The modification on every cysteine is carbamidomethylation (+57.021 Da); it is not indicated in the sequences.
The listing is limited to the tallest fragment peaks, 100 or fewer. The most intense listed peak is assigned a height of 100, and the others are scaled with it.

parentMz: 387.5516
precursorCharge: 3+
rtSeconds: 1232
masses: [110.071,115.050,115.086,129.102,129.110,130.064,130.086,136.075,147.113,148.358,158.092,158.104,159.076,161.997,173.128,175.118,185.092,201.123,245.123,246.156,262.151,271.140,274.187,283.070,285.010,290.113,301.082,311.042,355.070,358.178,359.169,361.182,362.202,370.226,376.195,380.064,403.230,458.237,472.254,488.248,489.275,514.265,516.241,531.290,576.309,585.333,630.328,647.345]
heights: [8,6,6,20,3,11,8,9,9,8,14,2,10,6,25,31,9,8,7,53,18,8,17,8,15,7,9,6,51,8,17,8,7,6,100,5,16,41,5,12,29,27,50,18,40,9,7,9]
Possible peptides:
1. LK(gg)SAASLNSR, probability 99%
PTMs: a diglycine remnant of ubiquitin on K2
Calculated mass: 1159.6309 Da
Error: +1.8 ppm
From protein: Serine protease 1 (PRSS1, P00760)
Stretches of unproven order: L1-A4
Annotation: 175.12: y(1), 262.15: y(2), 376.20: y(3), 489.28: y(4), 576.31: y(5), 647.35: y(6), 585.33: b(5), 158.09: y(1)-NH3, 245.12: y(2)-NH3, 358.18: y(3)-H2O, 359.17: y(3)-NH3, 472.25: y(4)-NH3, 630.33: y(6)-NH3

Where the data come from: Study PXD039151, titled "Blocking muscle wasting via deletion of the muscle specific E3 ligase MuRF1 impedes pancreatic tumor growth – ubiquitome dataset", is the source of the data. This sample is of Mus musculus origin. Sample conditions: material: tibialis anterior muscle (pooled); extract: diGly (K-ε-GG) ubiquitin remnant peptide enrichment. The digesting enzyme was trypsin. The peptide ions were fragmented by HCD; the mass spectrometer was Orbitrap Fusion Lumos.